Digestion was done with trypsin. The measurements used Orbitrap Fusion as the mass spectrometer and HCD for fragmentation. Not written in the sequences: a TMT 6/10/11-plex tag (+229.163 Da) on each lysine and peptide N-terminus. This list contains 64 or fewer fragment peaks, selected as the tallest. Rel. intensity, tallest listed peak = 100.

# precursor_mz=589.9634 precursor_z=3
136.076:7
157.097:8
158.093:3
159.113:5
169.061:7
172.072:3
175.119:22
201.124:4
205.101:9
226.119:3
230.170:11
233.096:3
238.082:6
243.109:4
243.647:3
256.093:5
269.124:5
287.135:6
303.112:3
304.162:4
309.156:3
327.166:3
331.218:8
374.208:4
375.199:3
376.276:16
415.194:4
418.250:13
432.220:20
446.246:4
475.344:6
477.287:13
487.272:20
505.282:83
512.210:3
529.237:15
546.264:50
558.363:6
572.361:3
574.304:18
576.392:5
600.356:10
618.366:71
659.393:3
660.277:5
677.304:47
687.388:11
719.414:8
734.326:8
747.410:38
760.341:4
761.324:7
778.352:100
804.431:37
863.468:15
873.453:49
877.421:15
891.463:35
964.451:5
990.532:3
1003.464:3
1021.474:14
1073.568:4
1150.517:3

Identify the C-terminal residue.
Arginine (R).

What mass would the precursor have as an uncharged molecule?
1766.868 Da, the result of (m/z minus 1.00728) times 3.

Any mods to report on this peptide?
No, none to report.

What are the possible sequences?
TSSIEGSVTMNGAER - very strong, 99%

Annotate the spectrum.
* 158.093 = y(1)-NH3
* 172.072 = internal NG
* 175.119 = y(1)
* 201.124 = internal SI
* 205.101 = internal TM-CO
* 230.170 = tag ion
* 233.096 = internal TM
* 243.109 = internal NGA
* 287.135 = y(2)-NH3
* 303.112 = internal MNG
* 304.162 = y(2)
* 331.218 = b(1)
* 375.199 = y(3)
* 415.194 = y(4)-NH3
* 418.250 = b(2)
* 432.220 = y(4)
* 477.287 = a(3)
* 487.272 = b(3)-H2O
* 505.282 = b(3)
* 529.237 = y(5)-NH3
* 546.264 = y(5)
* 600.356 = b(4)-H2O
* 618.366 = b(4)
* 660.277 = y(6)-NH3
* 677.304 = y(6)
* 719.414 = a(5)
* 747.410 = b(5)
* 760.341 = y(7)-H2O
* 761.324 = y(7)-NH3
* 778.352 = y(7)
* 804.431 = b(6)
* 863.468 = a(7)
* 873.453 = b(7)-H2O
* 877.421 = y(8)
* 891.463 = b(7)
* 964.451 = y(9)
* 990.532 = b(8)
* 1003.464 = y(10)-H2O
* 1021.474 = y(10)
* 1073.568 = b(9)-H2O
* 1150.517 = y(11)

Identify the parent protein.
Uncharacterized protein, isoform A (Dmel\CG3164, Q8IPV3), residues 103 to 117; number of other genes with the same peptide: 2.

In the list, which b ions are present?
b1, b2, b3, b4, b5, b6, b7 and b8.